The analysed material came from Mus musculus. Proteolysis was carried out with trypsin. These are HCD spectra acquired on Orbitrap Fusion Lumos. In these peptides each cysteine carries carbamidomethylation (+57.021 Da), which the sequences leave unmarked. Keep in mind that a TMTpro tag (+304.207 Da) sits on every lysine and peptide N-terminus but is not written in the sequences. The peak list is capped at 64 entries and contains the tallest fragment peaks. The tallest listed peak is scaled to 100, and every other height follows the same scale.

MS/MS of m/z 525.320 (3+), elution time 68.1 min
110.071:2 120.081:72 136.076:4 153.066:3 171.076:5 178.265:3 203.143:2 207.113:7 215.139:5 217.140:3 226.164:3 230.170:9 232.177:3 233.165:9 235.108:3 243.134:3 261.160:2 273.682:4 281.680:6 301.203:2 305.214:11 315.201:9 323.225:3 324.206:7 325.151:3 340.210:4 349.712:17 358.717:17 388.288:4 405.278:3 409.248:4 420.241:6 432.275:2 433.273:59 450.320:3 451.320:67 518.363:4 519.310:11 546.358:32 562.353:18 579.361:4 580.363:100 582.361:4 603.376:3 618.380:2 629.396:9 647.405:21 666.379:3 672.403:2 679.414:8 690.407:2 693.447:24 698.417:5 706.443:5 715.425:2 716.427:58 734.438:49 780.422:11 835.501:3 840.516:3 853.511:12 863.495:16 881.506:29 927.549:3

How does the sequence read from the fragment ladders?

Neutral mass 1572.938 Da (precursor m/z 525.320, 3+).

The y-ion series, read from the C-terminus, with a start of 19.018 (water plus a proton):
y1 451.320: +432.302 = K(+304.21)
y2 580.363: +129.043 = E
y3 693.447: +113.084 = L/I
y4 840.516: +147.069 = F
y5 927.549: +87.033 = S
Step from the final y ion to the whole peptide (MH+): 646.40 = a gap that fits R + W, after taking off the terminal +304.21 (order open)

b series | from N-terminus | start H+ (1.007):
b1 433.273: +432.266 = Q with the terminal +304.21
b2 546.358: +113.085 = L/I
b3 647.405: +101.047 = T
b4 734.438: +87.033 = S
b5 881.506: +147.068 = F
How far from the last b ion to MH+ minus water? 674.43 = a gap, not read here

Result: QLTSFIEK, 1572.937 Da (calculated). Caveat: nothing in these steps tells L from I.

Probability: 99%
Annotated peaks: y2 580.363; imm(F) 120.081; y1 451.320; b1 433.273; b4-H2O 716.427; b4 734.438; b2 546.358; b5 881.506; y3 693.447; b3 647.405; y2-H2O 562.353; b5-H2O 863.495; a5 853.511; cleaved tag 305.214; b3-H2O 629.396; int. FI-CO 233.165; int. SF-CO 207.113; y2-H2O^2 281.680; a4 706.443; int. LT 215.139; a2 518.363; int. SF 235.108; a1 405.278; int. IE 243.134; y4 840.516; y5 927.549; y1^2 226.164; int. FI 261.160